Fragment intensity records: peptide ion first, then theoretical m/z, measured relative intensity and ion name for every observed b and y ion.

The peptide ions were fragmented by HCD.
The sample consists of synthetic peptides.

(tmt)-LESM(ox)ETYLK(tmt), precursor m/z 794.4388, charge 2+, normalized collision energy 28
<peaks>
343.2543 / 68 (b1)
376.2757 / 100 (y1)
472.2969 / 92 (b2)
489.3598 / 39 (y2)
559.3289 / 29 (b3)
652.4232 / 36 (y3)
706.3643 / 16 (b4)
835.4069 / 23 (b5)
882.5134 / 17 (y5)
936.4546 / 7 (b6)
1029.5488 / 10 (y6)
1116.5808 / 24 (y7)
1212.6019 / 14 (b8)
1245.6234 / 14 (y8)
</peaks>

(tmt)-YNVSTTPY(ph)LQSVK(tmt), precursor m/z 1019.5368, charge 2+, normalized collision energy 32
<peaks>
376.2757 / 100 (y1)
393.2336 / 36 (b1)
475.3441 / 28 (y2)
507.2765 / 49 (b2)
562.3762 / 42 (y3)
572.3043 / 3 (y7^2)
606.3448 / 62 (b3)
622.8281 / 2 (y8^2)
690.4348 / 19 (y4)
693.3769 / 43 (b4)
794.4246 / 37 (b5)
803.5188 / 15 (y5)
895.4723 / 73 (b6)
992.5250 / 11 (b7)
1143.6012 / 70 (y7)
1235.5547 / 6 (b8)
1244.6489 / 20 (y8)
1345.6967 / 12 (y9)
1348.6388 / 6 (b9)
1432.7286 / 26 (y10)
1476.6974 / 8 (b10)
1531.7970 / 7 (y11)
1645.8400 / 12 (y12)
1662.7977 / 2 (b12)
</peaks>

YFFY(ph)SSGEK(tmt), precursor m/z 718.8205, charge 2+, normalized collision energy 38
<peaks>
311.1390 / 64 (b2)
376.2757 / 76 (y1)
458.2074 / 8 (b3)
505.3183 / 17 (y2)
562.3398 / 54 (y3)
563.7546 / 5 (y7^2)
649.3718 / 55 (y4)
736.4039 / 100 (y5)
979.4335 / 41 (y6)
1126.5020 / 19 (y7)
</peaks>

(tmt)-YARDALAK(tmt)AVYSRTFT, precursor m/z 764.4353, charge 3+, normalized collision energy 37
<peaks>
120.0655 / 19 (y1)
267.1339 / 30 (y2)
310.6895 / 8 (b3^2)
368.2030 / 76 (b4^2)
393.2336 / 68 (b1)
403.7216 / 16 (b5^2)
460.2636 / 5 (b6^2)
464.2707 / 32 (b2)
495.7821 / 8 (b7^2)
524.2827 / 14 (y4)
611.3148 / 19 (y5)
620.3718 / 76 (b3)
651.3744 / 19 (y9^2)
674.4111 / 70 (b8^2)
686.8929 / 30 (y10^2)
709.9296 / 65 (b9^2)
735.3987 / 100 (b4)
743.4350 / 24 (y11^2)
774.3781 / 32 (y6)
778.9536 / 84 (y12^2)
806.4358 / 16 (b5)
836.4670 / 38 (y13^2)
840.9955 / 22 (b11^2)
873.4465 / 24 (y7)
884.5115 / 35 (b12^2)
919.5199 / 22 (b6)
944.4836 / 30 (y8)
950.0361 / 14 (y15^2)
990.5570 / 35 (b7)
</peaks>

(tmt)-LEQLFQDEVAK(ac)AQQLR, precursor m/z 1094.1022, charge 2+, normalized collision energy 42
<peaks>
175.1190 / 58 (y1)
288.2030 / 11 (y2)
343.2543 / 78 (b1)
416.2616 / 10 (y3)
472.2969 / 100 (b2)
544.3202 / 7 (y4)
600.3555 / 81 (b3)
615.3573 / 11 (y5)
713.4395 / 34 (b4)
785.4628 / 6 (y6)
856.4999 / 9 (y7)
860.5079 / 14 (b5)
955.5684 / 10 (y8)
988.5665 / 5 (b6)
1084.6110 / 25 (y9)
1103.5934 / 13 (b7)
1199.6378 / 6 (y10)
1232.6360 / 9 (b8)
1327.6964 / 4 (y11)
1331.7045 / 4 (b9)
1402.7416 / 3 (b10)
1474.7649 / 5 (y12)
1587.8489 / 2 (y13)
</peaks>

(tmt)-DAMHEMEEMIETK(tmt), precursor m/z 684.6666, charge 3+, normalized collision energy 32
<peaks>
342.6705 / 20 (b4^2)
345.1971 / 2 (b1)
376.2757 / 17 (y1)
407.1918 / 53 (b5^2)
416.2343 / 3 (b2)
472.7120 / 17 (b6^2)
477.3234 / 33 (y2)
537.2333 / 38 (b7^2)
547.2748 / 15 (b3)
601.7546 / 100 (b8^2)
606.3660 / 55 (y3)
667.2748 / 23 (b9^2)
684.3337 / 10 (b4)
719.4501 / 34 (y4)
723.8169 / 3 (b10^2)
788.3382 / 2 (b11^2)
813.3763 / 8 (b5)
850.4905 / 16 (y5)
944.4167 / 2 (b6)
979.5331 / 9 (y6)
1073.4594 / 2 (b7)
1108.5757 / 6 (y7)
1202.5020 / 3 (b8)
1239.6162 / 3 (y8)
1333.5424 / 1 (b9)
</peaks>

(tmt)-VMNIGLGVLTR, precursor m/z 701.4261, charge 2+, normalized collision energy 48
<peaks>
175.1190 / 100 (y1)
276.1666 / 17 (y2)
329.2386 / 88 (b1)
389.2507 / 10 (y3)
460.2791 / 42 (b2)
537.3104 / 2 (y10^2)
545.3406 / 8 (y5)
574.3220 / 79 (b3)
658.4246 / 3 (y6)
687.4061 / 16 (b4)
715.4461 / 11 (y7)
744.4276 / 50 (b5)
828.5302 / 5 (y8)
857.5116 / 11 (b6)
914.5331 / 24 (b7)
942.5731 / 5 (y9)
1013.6015 / 2 (b8)
1073.6135 / 8 (y10)
</peaks>

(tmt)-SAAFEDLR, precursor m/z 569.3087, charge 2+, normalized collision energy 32
<peaks>
175.1190 / 10 (y1)
288.2030 / 93 (y2)
317.2022 / 4 (b1)
388.2393 / 5 (b2)
403.2299 / 3 (y3)
459.2765 / 9 (b3)
606.3448 / 8 (b4)
679.3409 / 1 (y5)
735.3875 / 10 (b5)
750.3781 / 2 (y6)
821.4152 / 3 (y7)
850.4144 / 100 (b6)
963.4985 / 4 (b7)
</peaks>

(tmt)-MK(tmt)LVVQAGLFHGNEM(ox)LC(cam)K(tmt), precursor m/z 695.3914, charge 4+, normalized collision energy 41
<peaks>
268.6568 / 1 (y2^2)
359.7379 / 8 (b2^2)
361.2107 / 4 (b1)
376.2757 / 26 (y1)
416.2800 / 22 (b3^2)
465.8142 / 37 (b4^2)
515.3484 / 24 (b5^2)
536.3064 / 34 (y2)
561.6776 / 3 (b11^3)
579.3777 / 41 (b6^2)
580.6847 / 3 (b12^3)
614.8962 / 27 (b7^2)
618.6990 / 7 (b13^3)
643.4070 / 100 (b8^2)
649.3904 / 19 (y3)
661.7132 / 3 (b14^3)
699.9490 / 34 (b9^2)
718.4686 / 3 (b2)
773.4832 / 9 (b10^2)
796.4258 / 2 (y4)
831.5527 / 5 (b3)
930.6211 / 5 (b4)
1029.6895 / 4 (b5)
1096.5328 / 2 (y7)
1285.8066 / 3 (b8)
</peaks>

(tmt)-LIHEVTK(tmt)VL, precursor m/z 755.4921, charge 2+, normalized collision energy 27
<peaks>
343.2543 / 40 (b1)
456.3383 / 58 (b2)
527.8265 / 6 (y7^2)
584.3686 / 9 (y8^2)
588.4282 / 6 (y3)
593.3973 / 17 (b3)
640.4105 / 45 (b7^2)
689.4759 / 17 (y4)
689.9448 / 100 (b8^2)
722.4398 / 24 (b4)
788.5443 / 28 (y5)
821.5082 / 13 (b5)
917.5869 / 15 (y6)
922.5559 / 7 (b6)
1054.6458 / 51 (y7)
1167.7299 / 21 (y8)
</peaks>

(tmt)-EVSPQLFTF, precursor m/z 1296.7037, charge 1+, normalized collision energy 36
<peaks>
267.1339 / 4 (y2)
359.2128 / 100 (b1)
458.2812 / 84 (b2)
545.3132 / 86 (b3)
642.3660 / 6 (b4)
752.3978 / 6 (y6)
770.4246 / 76 (b5)
883.5087 / 27 (b6)
1030.5770 / 9 (b7)
</peaks>

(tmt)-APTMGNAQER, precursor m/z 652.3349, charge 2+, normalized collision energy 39
<peaks>
175.1190 / 53 (y1)
301.2073 / 97 (b1)
499.3078 / 13 (b3)
502.2349 / 5 (y9^2)
503.2572 / 11 (y4)
617.3002 / 6 (y5)
674.3217 / 13 (y6)
687.3697 / 10 (b5)
801.4127 / 17 (b6)
805.3621 / 12 (y7)
872.4498 / 12 (b7)
906.4098 / 7 (y8)
1003.4626 / 100 (y9)
1129.5509 / 11 (b9)
</peaks>